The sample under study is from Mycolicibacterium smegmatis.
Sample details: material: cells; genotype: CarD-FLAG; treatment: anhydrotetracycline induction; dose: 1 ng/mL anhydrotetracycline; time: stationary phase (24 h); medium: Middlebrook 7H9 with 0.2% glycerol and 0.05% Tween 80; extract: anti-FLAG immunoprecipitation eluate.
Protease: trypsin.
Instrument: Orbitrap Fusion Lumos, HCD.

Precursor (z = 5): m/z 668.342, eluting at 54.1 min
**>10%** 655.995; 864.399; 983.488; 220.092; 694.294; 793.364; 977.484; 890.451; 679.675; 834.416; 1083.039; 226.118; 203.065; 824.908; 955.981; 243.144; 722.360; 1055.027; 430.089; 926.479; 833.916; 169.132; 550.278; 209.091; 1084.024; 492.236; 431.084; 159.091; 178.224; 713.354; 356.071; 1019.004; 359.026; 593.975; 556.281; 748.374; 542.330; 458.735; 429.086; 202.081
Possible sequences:
  LRHPDEPAGTPHVTSALADAAGPVIAVSDWMR (90%)
Mods: none
Elemental formula: C146H229N43O45S
Calculated monoisotopic mass: 3336.6673 Da
Bond coverage: 12 of 31
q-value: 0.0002
Protein: Pyruvate dehydrogenase E1 component (aceE, A0R0B0)
Organism: Mycolicibacterium smegmatis
Measured neutral mass: 3336.674 Da
Stretches of unproven order: L1-E6, P7-A8, G9-A16, A18-D19, A21-G22, P23-V24, S28-D29, W30-R32
Labelled peaks:
492.24 y3+
694.29 y5+
793.36 y6+
864.40 y7+
977.48 y8+
748.37 b6+
458.74 b8++
833.92 b16++
556.28 b16+++
890.45 b17++
593.98 b17+++
983.49 b19++
656.00 b19+++
1019.00 b20++
679.68 b20+++
1083.04 b22++
722.36 b22+++
824.91 b16-H2O++
203.07 internal SD
226.12 internal PAG
159.09 Imm-W